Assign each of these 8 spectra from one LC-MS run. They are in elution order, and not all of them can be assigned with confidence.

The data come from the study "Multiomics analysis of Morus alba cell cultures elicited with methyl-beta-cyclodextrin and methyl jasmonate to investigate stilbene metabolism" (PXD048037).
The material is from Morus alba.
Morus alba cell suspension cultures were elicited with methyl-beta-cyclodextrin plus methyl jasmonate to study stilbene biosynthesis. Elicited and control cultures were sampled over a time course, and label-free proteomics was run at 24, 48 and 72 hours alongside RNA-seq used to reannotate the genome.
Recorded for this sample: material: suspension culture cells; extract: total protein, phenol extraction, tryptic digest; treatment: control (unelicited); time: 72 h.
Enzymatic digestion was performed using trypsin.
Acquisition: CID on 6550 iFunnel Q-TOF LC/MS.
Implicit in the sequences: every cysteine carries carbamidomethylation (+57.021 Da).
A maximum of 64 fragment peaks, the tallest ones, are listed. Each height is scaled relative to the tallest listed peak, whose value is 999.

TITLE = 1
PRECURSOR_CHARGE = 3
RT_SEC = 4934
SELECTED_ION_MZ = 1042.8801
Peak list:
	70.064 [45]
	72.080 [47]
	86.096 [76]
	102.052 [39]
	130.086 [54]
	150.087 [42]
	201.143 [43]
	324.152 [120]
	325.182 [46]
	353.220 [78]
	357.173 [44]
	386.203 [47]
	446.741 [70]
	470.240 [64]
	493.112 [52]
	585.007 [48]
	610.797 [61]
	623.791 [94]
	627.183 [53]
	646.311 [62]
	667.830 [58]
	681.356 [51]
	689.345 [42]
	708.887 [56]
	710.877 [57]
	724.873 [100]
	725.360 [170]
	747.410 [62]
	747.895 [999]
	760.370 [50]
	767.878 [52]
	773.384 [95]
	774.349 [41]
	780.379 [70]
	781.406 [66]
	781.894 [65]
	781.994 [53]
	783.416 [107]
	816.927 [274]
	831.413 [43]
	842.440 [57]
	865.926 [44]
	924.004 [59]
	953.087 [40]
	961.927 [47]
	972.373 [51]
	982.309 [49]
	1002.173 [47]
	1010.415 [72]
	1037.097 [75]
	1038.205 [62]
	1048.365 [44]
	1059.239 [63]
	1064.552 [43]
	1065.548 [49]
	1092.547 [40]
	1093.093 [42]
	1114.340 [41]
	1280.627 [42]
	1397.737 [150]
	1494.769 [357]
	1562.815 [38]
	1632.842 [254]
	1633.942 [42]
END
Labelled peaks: 831.413 y7, 1397.737 y12, 1494.769 y13, 747.895 y13++, 783.416 y14++, 924.004 y17++, 357.173 b4, 681.356 b7, 1064.552 b10, 1280.627 b12, 689.345 b13++, 724.873 b14++, 781.406 b15++, 1632.842 b16, 816.927 b16++, 130.086 y1-NH3, 386.203 y3-NH3, 353.220 internal PALA, 70.064 immonium P, 72.080 immonium V, 86.096 immonium L/I, 1065.548 b10 isotope
Top candidate: LAGDPNLHFVESPALAPPEVQIDLAEQQK
Reliability: 90%
Precursor error: +4.8 ppm; Matched intensity: 55%

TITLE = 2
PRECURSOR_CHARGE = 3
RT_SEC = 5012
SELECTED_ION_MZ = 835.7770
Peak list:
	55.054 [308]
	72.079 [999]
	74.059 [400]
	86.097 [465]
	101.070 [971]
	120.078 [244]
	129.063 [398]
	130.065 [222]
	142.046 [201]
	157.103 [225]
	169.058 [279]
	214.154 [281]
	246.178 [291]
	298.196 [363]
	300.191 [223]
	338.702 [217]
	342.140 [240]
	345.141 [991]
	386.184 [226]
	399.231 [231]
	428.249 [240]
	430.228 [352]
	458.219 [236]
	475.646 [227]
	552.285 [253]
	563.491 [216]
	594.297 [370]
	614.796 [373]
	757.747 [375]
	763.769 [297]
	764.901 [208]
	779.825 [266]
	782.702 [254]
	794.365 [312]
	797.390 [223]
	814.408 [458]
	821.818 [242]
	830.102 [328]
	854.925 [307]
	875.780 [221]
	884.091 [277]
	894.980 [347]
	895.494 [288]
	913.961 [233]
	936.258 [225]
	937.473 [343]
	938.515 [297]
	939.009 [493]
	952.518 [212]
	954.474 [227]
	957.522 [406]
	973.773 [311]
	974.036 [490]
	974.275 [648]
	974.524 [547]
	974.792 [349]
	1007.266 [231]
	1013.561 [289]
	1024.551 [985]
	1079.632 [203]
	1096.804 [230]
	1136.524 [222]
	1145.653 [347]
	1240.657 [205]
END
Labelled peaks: 74.059 y1++, 246.178 y2, 1145.653 y10, 894.980 y16++, 938.515 y17++, 974.036 y18++, 1024.551 y19++, 345.141 b3, 458.219 b4, 430.228 a4, 830.102 parent-NH3+++, 300.191 internal VTV, 72.079 immonium V, 86.097 immonium L/I, 101.070 immonium Q, 939.009 y17++ isotope
Top candidate: TDQITASMENGVLTVTVLKEEVK
Reliability: 90%
Precursor error: +1.9 ppm; Matched intensity: 37%

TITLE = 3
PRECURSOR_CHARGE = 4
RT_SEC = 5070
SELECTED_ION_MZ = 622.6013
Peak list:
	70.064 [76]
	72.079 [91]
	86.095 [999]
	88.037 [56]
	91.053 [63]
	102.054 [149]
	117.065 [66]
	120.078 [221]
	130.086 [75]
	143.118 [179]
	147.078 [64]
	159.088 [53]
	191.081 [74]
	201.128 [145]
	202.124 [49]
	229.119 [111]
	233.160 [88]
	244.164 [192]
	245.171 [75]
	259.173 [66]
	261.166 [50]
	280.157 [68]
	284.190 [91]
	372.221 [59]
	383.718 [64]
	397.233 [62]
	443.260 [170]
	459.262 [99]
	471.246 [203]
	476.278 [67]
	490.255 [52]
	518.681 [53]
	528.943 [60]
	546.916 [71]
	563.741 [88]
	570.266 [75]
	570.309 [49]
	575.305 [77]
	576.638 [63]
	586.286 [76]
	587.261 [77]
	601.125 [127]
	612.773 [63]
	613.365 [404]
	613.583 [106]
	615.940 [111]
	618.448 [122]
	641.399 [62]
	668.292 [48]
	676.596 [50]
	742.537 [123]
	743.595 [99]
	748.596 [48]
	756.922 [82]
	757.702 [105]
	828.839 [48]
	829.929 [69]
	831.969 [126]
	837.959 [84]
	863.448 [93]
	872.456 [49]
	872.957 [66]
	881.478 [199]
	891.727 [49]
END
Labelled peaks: 244.164 y2, 372.221 y3, 443.260 y4, 613.365 y6, 229.119 b2, 471.246 b4, 837.959 b14++, 881.478 b15++, 130.086 y1-NH3, 872.456 b15-H2O++, 872.957 b15-NH3++, 102.054 a1, 70.064 immonium P, 72.079 immonium V, 86.095 immonium L/I, 120.078 immonium F
Top candidate: EVIELPIKHPELFESLGIAQPK
Reliability: 90%
Precursor error: -1.0 ppm; Matched intensity: 46%

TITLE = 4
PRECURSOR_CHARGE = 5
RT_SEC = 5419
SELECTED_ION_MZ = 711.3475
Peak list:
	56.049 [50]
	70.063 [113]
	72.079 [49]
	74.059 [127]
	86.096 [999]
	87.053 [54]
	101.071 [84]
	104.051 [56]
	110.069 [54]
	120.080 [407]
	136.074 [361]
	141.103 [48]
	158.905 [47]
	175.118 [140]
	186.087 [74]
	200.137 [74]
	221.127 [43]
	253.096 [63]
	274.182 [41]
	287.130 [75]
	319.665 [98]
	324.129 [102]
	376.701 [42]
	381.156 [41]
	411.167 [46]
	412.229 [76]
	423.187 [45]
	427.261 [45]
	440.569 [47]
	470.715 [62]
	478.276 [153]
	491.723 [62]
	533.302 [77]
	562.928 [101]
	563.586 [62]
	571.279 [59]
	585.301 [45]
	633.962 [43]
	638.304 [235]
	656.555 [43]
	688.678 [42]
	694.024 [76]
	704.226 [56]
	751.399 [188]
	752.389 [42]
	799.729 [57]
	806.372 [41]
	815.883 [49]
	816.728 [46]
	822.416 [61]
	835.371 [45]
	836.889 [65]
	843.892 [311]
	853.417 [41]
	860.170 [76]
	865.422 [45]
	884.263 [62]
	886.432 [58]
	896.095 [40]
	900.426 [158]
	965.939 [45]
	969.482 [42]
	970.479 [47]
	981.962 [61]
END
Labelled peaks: 175.118 y1, 274.182 y2, 478.276 y4, 638.304 y5, 751.399 y6, 822.416 y7, 969.482 y8, 253.096 b2, 324.129 b3, 411.167 b4, 865.422 b8, 843.892 b16++, 562.928 b16+++, 900.426 b17++, 981.962 b18++, 571.279 b11-NH3++, 806.372 b15-H2O++, 835.371 b16-NH3++, 186.087 internal GQ, 72.079 immonium V, 74.059 immonium T, 86.096 immonium L/I, 87.053 immonium N, 101.071 immonium Q, 110.069 immonium H, 120.080 immonium F, 136.074 immonium Y, 970.479 y8 isotope
Top candidate: DHASVQINVGHLDENGIYTGQFSTFALCGFVR
Reliability: 90%
Precursor error: +3.4 ppm; Matched intensity: 67%

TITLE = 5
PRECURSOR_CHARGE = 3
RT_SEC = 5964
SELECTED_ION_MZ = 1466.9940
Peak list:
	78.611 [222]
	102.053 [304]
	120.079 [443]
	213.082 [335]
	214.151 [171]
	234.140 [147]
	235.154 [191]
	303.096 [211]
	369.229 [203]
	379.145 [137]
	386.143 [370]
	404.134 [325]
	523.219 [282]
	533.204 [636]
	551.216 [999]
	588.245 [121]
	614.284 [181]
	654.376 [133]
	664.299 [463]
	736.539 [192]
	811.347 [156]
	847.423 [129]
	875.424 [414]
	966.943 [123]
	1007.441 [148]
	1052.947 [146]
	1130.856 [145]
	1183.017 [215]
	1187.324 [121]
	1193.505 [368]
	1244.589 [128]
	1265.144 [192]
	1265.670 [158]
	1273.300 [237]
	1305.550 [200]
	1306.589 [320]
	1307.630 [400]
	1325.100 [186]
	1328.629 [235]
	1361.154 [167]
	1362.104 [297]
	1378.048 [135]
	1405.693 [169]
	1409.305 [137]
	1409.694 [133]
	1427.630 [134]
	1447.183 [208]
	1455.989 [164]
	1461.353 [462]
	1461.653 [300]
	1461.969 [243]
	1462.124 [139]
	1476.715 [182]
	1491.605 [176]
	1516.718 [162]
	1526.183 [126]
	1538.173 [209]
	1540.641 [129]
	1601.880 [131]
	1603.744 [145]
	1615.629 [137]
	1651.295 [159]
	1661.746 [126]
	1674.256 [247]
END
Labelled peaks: 847.423 y8, 1007.441 y9, 1193.505 y11, 1306.589 y12, 1476.715 y14, 1409.305 y38+++, 303.096 b2, 551.216 b4, 664.299 b5, 1183.017 b20++, 1462.124 b25++, 1603.744 b28++, 588.245 y11-H2O++, 1661.746 y16-NH3, 386.143 b3-H2O, 533.204 b4-H2O, 1540.641 b13-NH3, 1538.173 b27-H2O++, 523.219 a4, 102.053 immonium E, 120.079 immonium F
Top candidate: (ac)-METFLFTSESVNEGHPDKLCDQISDAVLDACLAQDADSK
Reliability: 60%

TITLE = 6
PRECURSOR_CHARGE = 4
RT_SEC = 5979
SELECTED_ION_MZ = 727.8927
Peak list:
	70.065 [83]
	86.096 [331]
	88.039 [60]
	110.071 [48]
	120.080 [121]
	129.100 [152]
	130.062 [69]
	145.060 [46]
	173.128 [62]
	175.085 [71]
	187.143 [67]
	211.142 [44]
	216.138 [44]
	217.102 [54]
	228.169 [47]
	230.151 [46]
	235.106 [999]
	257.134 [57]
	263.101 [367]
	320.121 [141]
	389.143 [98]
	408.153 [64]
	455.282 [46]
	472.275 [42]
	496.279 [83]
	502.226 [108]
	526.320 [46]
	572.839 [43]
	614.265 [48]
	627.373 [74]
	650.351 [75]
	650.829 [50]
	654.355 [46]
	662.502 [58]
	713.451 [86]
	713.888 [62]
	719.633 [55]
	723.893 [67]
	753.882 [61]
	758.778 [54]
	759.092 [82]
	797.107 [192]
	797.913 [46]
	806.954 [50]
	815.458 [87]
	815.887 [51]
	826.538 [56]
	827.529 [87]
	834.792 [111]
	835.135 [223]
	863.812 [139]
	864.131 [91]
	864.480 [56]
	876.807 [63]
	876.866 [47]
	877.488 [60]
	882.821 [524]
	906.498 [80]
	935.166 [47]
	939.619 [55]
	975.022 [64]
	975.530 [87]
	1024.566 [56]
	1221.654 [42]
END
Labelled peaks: 815.458 y7, 472.275 y8++, 713.888 y13++, 906.498 y17++, 975.022 y18++, 650.351 y18+++, 1024.566 y19++, 758.778 y21+++, 797.107 y22+++, 834.792 y23+++, 863.812 y24+++, 882.821 y25+++, 263.101 b2, 320.121 b3, 797.913 y15-NH3++, 389.143 b4-H2O, 502.226 b5-H2O, 88.039 a1, 235.106 a2, 145.060 internal GS, 211.142 internal PL, 230.151 internal TK, 455.282 internal IDIL, 70.065 immonium P, 86.096 immonium L/I, 110.071 immonium H, 120.080 immonium F, 975.530 y18++ isotope
Top candidate: DFGSIDILVHSLANGPEVTKPLLETSR
Reliability: 90%
Precursor error: +2.6 ppm; Matched intensity: 63%
Further peaks fit a co-eluting peptide: TLLDALIPASVVLK (2+), giving 627.373 b6, 713.451 y7, 826.538 y8, 939.619 y9

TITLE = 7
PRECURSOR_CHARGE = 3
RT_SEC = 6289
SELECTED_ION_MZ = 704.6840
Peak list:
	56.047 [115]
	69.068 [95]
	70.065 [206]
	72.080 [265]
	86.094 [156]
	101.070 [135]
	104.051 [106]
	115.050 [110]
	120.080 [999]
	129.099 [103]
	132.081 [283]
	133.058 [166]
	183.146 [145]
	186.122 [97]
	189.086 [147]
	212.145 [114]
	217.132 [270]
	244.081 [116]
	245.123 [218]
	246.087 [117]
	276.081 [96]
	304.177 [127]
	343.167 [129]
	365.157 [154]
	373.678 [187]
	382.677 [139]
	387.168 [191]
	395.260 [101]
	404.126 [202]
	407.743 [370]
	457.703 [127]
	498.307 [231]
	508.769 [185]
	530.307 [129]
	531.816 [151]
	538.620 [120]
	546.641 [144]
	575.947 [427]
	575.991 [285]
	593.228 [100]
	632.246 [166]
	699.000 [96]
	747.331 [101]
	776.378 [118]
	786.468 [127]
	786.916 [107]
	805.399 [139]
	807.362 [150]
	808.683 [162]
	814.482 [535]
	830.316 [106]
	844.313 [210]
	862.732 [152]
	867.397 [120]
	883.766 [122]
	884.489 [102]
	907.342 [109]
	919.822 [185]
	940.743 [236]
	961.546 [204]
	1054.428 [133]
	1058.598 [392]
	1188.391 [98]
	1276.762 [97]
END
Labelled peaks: 814.482 y7, 407.743 y7++, 961.546 y8, 1058.598 y9, 747.331 b6, 1054.428 b8, 387.168 b3-H2O, 699.000 parent-NH3+++, 404.126 internal NEC, 70.065 immonium P, 72.080 immonium V, 86.094 immonium L/I, 101.070 immonium Q, 120.080 immonium F
Top candidate: EFQVNECFPFPIALSWK
Reliability: 90%
Precursor error: +5.5 ppm; Matched intensity: 35%

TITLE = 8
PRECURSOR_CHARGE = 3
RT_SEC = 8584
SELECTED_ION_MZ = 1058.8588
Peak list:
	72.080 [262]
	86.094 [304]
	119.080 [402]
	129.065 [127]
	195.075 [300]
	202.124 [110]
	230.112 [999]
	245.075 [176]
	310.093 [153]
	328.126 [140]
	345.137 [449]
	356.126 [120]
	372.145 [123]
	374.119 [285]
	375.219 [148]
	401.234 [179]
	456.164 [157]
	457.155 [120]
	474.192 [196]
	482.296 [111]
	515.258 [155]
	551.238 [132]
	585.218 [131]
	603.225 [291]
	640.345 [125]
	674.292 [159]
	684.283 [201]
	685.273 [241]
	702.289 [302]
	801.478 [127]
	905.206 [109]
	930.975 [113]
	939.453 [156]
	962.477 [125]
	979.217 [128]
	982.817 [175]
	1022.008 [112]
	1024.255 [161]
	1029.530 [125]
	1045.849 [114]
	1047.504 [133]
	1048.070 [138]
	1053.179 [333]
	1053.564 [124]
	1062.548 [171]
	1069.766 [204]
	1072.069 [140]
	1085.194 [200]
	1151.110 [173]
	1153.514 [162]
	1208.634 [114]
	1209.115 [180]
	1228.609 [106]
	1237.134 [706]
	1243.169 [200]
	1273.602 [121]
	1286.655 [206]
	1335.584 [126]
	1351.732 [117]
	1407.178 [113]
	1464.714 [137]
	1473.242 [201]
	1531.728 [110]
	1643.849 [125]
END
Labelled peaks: 375.219 y3, 1029.530 y9, 1643.849 y15, 1072.069 y20++, 1151.110 y22++, 1208.634 y23++, 1237.134 y24++, 1286.655 y25++, 1473.242 y28++, 230.112 b2, 345.137 b3, 474.192 b4, 603.225 b5, 702.289 b6, 1531.728 b15, 1228.609 y24-NH3++, 1407.178 y27-NH3++, 1464.714 y28-NH3++, 456.164 b4-H2O, 457.155 b4-NH3, 585.218 b5-H2O, 684.283 b6-H2O, 685.273 b6-NH3, 1053.179 parent-NH3+++, 129.065 internal AG, 245.075 internal DE, 374.119 internal DEE, 72.080 immonium V, 86.094 immonium L/I
Top candidate: TQDEEVGDGTTSVIVLAGEMLHVAEAFIDK
Reliability: 90%
Precursor error: +3.4 ppm; Matched intensity: 56%